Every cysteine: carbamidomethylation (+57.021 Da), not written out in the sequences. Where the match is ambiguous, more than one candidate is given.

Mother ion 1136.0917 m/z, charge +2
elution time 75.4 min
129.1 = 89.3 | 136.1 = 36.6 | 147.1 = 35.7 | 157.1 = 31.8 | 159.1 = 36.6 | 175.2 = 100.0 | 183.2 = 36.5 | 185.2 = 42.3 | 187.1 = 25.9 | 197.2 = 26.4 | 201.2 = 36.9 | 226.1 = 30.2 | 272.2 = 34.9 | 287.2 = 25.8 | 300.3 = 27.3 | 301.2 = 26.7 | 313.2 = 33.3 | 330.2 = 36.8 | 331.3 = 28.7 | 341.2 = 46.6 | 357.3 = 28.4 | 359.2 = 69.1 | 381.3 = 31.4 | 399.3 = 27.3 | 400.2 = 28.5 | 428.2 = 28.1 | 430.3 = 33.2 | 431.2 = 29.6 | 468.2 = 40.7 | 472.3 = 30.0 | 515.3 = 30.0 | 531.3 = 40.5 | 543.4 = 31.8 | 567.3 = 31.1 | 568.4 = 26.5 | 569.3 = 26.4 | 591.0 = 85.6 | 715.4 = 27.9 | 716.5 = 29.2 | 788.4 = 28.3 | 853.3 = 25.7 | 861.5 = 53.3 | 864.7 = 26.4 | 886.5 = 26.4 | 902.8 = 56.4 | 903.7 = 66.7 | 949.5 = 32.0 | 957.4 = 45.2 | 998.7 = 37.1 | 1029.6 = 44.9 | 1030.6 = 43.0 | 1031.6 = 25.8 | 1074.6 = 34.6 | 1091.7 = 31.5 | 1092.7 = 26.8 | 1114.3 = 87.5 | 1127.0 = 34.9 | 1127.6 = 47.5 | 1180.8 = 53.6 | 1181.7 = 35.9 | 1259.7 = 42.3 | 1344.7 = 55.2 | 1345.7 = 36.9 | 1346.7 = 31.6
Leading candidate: TGAEALGSMGTDTPIAVLSARPR
Estimated confidence: 90%
PTMs: none
Molecular formula: C95H163N29O33S
Monoisotopic mass: 2270.1689 Da
Precursor error: -0.0 ppm
Matched intensity: 29%
Bond coverage: 8 of 22
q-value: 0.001
Neutral mass: 2270.169 Da
Residues whose order the peaks leave open: T1-G2, A3-E4, G7-D12, T13-A20
Annotation: y(1) 175.2 | y(2) 272.2 | y(3) 428.2 | y(11) 1180.8 | y(11)++ 591.0 | y(19)++ 957.4 | b(2) 159.1 | b(4) 359.2 | b(5) 430.3 | b(6) 543.4 | b(12) 1091.7 | y(1)-H2O 157.1 | b(4)-H2O 341.2 | parent-H2O++ 1127.0 | b(12) isotope 1092.7 | y(11) isotope 1181.7

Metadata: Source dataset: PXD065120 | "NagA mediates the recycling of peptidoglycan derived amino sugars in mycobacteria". The sample originates from Mycolicibacterium smegmatis. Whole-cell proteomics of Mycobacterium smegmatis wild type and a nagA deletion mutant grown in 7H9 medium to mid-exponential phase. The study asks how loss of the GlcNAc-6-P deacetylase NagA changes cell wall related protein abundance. Conditions of this sample: material: whole cells; medium: Middlebrook 7H9; time: mid-exponential phase (OD600 0.8); genotype: wild type. Proteolytic enzyme: trypsin. Instrument | Orbitrap Fusion. Expect fragment mass errors of up to 0.5 m/z.